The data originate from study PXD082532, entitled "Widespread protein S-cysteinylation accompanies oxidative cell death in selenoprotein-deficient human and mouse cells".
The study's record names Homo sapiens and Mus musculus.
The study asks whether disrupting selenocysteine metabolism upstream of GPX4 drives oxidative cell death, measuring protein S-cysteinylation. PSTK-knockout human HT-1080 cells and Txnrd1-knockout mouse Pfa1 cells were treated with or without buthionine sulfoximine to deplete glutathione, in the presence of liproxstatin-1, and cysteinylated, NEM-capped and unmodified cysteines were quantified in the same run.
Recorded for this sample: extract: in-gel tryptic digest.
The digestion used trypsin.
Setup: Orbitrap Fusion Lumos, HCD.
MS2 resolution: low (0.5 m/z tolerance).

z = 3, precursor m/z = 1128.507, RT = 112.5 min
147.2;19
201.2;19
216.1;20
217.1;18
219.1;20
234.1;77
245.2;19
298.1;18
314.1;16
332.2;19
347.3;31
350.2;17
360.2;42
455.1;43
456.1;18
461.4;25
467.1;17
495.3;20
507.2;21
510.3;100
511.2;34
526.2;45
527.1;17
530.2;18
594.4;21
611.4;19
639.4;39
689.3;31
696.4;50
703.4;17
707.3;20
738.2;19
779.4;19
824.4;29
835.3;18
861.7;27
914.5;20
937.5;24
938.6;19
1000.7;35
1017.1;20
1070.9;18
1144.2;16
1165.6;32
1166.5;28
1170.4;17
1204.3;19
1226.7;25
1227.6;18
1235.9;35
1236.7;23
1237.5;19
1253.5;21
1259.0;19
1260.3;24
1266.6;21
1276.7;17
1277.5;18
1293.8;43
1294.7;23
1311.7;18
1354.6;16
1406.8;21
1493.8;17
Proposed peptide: AM[Oxidation]FESQSEDELTPFDM[Oxidation]SIQC[Nethylmaleimide]IQSVYISK [0.99]
Modifications: oxidation on M2, oxidation on M16 and N-ethylmaleimide on C20; Formula: C146H223N33O53S3; Share of listed intensity explained: 45%; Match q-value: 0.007
Peak assignments:
  147.2 y(1)+
  201.2 b(2)-H2O+
  216.1 y(2)-H2O+
  219.1 b(2)+
  234.1 y(2)+
  347.3 y(3)+
  495.3 b(4)+
  510.3 y(4)+
  511.2 y(4)+ isotope
  696.4 y(6)+
  779.4 b(7)-H2O+
  824.4 y(7)+
  937.5 y(8)+
  1000.7 y(16)++
  1165.6 y(9)+
  1166.5 y(9)+ isotope
  1170.4 b(10)+
  1266.6 b(11)-NH3+
  1276.7 y(10)-NH3+
  1277.5 y(10)-NH3+ isotope
  1293.8 y(10)+
  1294.7 y(10)+ isotope
  1406.8 y(11)+
  1493.8 y(12)+